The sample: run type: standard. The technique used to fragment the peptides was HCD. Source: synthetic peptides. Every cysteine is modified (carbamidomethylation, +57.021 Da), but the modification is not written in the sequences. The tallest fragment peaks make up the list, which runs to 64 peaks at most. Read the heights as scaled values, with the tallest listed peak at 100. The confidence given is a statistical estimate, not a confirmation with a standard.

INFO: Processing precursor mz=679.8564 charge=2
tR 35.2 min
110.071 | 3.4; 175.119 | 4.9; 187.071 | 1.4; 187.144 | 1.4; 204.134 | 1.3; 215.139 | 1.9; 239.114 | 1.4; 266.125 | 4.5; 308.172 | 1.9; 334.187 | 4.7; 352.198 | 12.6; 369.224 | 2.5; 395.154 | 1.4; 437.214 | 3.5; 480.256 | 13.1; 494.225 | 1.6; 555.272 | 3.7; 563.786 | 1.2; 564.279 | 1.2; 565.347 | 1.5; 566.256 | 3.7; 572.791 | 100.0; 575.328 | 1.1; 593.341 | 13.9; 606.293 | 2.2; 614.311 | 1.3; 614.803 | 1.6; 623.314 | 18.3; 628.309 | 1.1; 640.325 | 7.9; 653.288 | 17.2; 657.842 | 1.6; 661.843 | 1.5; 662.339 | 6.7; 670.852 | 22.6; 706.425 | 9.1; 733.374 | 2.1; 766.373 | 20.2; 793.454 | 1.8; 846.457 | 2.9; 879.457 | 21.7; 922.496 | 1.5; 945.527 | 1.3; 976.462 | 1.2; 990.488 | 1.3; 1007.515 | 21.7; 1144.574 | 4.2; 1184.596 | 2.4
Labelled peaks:
  110.071 imm H
  175.119 y1
  187.144 a2
  215.139 b2
  239.114 TH internal
  266.125 HQ internal
  334.187 b3-H2O
  352.198 b3
  437.214 y3
  480.256 b4
  563.786 y9-H2O^2+
  564.279 y9-NH3^2+
  565.347 a5
  566.256 y4
  572.791 y9^2+
  575.328 b5-H2O
  593.341 b5
  614.311 y10-H2O^2+
  614.803 y10-NH3^2+
  623.314 y10^2+
  653.288 y5
  670.852 p-H2O^2+
  706.425 b6
  766.373 y6
  793.454 b7
  879.457 y7
  922.496 b8
  990.488 y8-NH3
  1007.515 y8
  1144.574 y9
  1184.596 b10
Assignment: LTHQLLSEFDR - firm
Mods: none | Chemical formula: C60H95N17O19 | Calculated mass: 1357.6990 Da | Precursor error: -0.6 ppm | Measured neutral mass: 1357.698 Da